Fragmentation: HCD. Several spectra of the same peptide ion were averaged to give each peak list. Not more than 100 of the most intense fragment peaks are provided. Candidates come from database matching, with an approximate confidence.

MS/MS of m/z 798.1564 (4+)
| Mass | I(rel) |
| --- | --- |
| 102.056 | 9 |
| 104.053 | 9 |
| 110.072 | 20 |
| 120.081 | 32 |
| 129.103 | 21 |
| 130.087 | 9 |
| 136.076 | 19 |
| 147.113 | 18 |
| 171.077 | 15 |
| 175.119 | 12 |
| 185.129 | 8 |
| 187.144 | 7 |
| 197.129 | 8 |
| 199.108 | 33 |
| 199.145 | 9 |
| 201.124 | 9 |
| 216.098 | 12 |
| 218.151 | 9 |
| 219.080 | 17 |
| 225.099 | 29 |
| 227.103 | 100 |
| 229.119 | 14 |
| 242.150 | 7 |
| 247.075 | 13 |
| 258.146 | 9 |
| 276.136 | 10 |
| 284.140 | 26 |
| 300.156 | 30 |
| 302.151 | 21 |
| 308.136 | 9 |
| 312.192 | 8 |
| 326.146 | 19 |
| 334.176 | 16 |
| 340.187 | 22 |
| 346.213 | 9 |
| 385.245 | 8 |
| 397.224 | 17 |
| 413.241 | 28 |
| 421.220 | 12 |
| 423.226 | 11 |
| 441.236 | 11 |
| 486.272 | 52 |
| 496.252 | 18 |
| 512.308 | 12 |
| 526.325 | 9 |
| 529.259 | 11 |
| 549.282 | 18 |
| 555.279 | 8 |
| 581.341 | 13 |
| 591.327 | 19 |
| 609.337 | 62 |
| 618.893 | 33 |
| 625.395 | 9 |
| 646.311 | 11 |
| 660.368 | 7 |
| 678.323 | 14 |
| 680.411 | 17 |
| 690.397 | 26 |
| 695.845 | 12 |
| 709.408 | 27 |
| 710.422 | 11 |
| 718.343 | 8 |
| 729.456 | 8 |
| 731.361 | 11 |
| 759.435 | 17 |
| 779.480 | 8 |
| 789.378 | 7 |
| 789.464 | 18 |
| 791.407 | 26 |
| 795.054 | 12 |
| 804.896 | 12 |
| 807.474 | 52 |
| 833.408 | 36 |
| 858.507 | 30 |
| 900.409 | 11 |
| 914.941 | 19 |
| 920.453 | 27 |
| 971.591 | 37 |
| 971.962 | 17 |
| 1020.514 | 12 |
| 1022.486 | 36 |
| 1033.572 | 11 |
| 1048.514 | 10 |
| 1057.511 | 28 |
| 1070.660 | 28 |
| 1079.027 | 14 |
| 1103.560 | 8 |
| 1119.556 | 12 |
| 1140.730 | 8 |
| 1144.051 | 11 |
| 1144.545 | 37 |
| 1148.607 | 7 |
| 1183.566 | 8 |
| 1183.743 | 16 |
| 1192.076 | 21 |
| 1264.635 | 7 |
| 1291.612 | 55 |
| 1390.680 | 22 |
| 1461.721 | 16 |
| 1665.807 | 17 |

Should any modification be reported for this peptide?
Yes, this peptide has carbamidomethylation on C27.

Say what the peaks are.
- 175.12: y1
- 549.28: y4
- 678.32: y5
- 791.41: y6
- 920.45: y7
- 1057.51: y8
- 529.26: y8 2+
- 1144.55: y9
- 1291.61: y10
- 646.31: y10 2+
- 1390.68: y11
- 695.85: y11 2+
- 1461.72: y12
- 731.36: y12 2+
- 804.90: y13 2+
- 1665.81: y14
- 833.41: y14 2+
- 914.94: y15 2+
- 971.96: y16 2+
- 1022.49: y17 2+
- 1079.03: y18 2+
- 1192.08: y20 2+
- 795.05: y20 3+
- 225.10: b2
- 326.15: b3
- 496.25: b5
- 609.34: b6
- 807.47: b8
- 1033.57: b10
- 1183.57: y20-NH3 2+
- 308.14: b3-H2O
- 421.22: b4-H2O
- 591.33: b6-H2O
- 690.40: b7-H2O
- 789.46: b8-H2O
- 581.34: a6
- 779.48: a8
- 197.13: VP internal
- 199.11: PE-CO internal
- 199.15: VV internal
- 216.10: TN internal
- 227.10: PE internal
- 276.14: GFA internal
- 334.18: VFS internal
- 340.19: PEI internal
- 385.25: TIGL internal
- 441.24: PEIT internal
- 555.28: PEITN internal
- 718.34: PEITNY internal
- 102.06: E immonium
- 110.07: H immonium
- 120.08: F immonium
- 136.08: Y immonium

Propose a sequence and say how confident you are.
SHTIGLVVPEITNYGFAVFSHELETLC(+57.02)R 99%

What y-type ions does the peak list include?
y1, y4, y5, y6, y7, y8, y9, y10, y11, y12, y13, y14, y15, y16, y17, y18 and y20.

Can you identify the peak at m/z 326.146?
The peak at m/z 326.146 is assigned to b3, which represents the first 3 residues (SHT), charge 1+.

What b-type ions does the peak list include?
b2, b3, b5, b6, b8 and b10.